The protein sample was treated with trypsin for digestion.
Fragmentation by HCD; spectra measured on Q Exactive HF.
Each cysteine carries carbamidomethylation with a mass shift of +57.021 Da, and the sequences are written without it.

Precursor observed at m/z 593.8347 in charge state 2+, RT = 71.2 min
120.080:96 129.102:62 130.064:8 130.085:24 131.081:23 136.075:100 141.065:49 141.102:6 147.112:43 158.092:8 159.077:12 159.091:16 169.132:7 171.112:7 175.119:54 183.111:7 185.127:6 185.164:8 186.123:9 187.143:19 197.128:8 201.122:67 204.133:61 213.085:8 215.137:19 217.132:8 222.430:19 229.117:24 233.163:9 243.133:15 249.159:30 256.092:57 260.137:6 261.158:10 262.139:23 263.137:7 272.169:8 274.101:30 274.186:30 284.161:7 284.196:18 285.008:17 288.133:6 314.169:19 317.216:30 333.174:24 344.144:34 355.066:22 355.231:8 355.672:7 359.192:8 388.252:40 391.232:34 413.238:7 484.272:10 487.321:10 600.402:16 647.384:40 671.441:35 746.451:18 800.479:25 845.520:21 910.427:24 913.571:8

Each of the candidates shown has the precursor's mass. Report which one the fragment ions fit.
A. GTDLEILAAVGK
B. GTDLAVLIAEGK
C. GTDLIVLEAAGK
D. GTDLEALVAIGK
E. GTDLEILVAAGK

D
Compare the matched b and y ions: 7 for A, 7 for B, 6 for C, 11 for D and 7 for E.

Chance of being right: 99%
Fragment ions:
129.102,y(1)-H2O
130.085,y(1)-NH3
131.081,a(2)
141.065,b(2)-H2O
147.112,y(1)
159.077,b(2)
186.123,y(2)-H2O
204.133,y(2)
256.092,b(3)-H2O
274.101,b(3)
284.196,internal-ALV
314.169,internal-LEA
317.216,y(3)
355.231,internal-ALVA
388.252,y(4)
413.238,internal-EALV
487.321,y(5)
600.402,y(6)
671.441,y(7)
800.479,y(8)
913.571,y(9)